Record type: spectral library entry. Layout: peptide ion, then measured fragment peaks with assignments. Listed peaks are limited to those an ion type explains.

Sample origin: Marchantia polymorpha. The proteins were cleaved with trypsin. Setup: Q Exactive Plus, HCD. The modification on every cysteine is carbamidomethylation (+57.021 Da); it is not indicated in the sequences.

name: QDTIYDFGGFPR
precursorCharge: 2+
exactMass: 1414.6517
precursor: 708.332
mz: [101.0710, 112.0871, 120.0807, 136.0753, 175.1184, 187.1434, 197.1270, 199.0716, 215.1388, 216.0966, 217.0801, 226.0816, 227.0650, 244.0921, 255.1444, 272.1707, 327.1288, 328.1110, 345.1393, 419.2397, 430.2263, 440.2103, 441.1954, 458.2227, 476.2621, 533.2809, 603.2742, 680.3488, 699.3239, 718.3004, 795.3760, 958.4388, 1071.5199, 1172.5688]
intensity: [10, 2, 25, 7, 11, 8, 3, 3, 6, 7, 3, 14, 10, 27, 14, 16, 30, 10, 25, 3, 2, 9, 11, 2, 6, 28, 3, 56, 44, 6, 53, 100, 23, 30]
annotation: ["a1", "immonium R-NH3", "immonium F", "immonium Y", "y1", "internal-TI-CO", "internal-TI-H2O", "internal-DT-H2O", "internal-TI", "a2", "internal-DT", "b2-H2O", "b2-NH3", "b2", "y2-NH3", "y2", "b3-H2O", "b3-NH3", "b3", "y3", "a4", "b4-H2O", "b4-NH3", "b4", "y4", "y5", "b5-H2O", "y6", "prec-H2O++", "b6-H2O", "y7", "y8", "y9", "y10"]
How sure: 99%